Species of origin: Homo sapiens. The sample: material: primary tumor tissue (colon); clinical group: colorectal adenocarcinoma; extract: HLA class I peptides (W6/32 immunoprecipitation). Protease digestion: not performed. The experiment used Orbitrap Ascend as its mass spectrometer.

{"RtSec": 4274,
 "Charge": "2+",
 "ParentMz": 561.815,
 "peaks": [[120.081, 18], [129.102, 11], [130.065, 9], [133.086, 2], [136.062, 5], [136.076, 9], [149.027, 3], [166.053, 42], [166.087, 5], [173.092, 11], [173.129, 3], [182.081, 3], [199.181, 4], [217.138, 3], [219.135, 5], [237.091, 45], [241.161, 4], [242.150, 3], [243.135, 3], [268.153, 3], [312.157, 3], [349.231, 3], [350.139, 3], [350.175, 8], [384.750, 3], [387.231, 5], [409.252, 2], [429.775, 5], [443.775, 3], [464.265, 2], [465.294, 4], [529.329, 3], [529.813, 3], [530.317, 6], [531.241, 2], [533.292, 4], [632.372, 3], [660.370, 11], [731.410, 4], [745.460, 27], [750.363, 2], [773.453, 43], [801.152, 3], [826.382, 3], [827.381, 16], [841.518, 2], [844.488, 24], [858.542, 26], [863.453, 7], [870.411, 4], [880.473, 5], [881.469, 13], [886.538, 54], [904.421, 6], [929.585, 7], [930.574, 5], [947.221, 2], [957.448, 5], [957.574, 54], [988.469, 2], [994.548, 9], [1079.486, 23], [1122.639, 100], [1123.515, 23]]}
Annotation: y1 +M(ox) (166.053); y2 +A (237.091); y3 +L (350.175); b4 (529.329); b5 +M (660.370); b6 +I (773.453); b6²⁺ (387.231); b7 +L (886.538); b7²⁺ (443.775); b8 +A (957.574); y2-CH4SO (173.092); a5 (632.372); a6 (745.460); a7 (858.542); a8 (929.585); precursor-CH4SO²⁺ (529.813)
Peptide: RKLMMILAM(ox) (confidence 0.99)
Modifications: oxidation on M9; Elemental formula: C48H91N13O11S3; Calculated mass: 1121.6123 Da; Protein match: Bax inhibitor 1 (TMBIM6, P55061); Protein positions: 219-227; Precursor neutral mass: 1121.615 Da; Order not fixed by the main ion series: R1-M4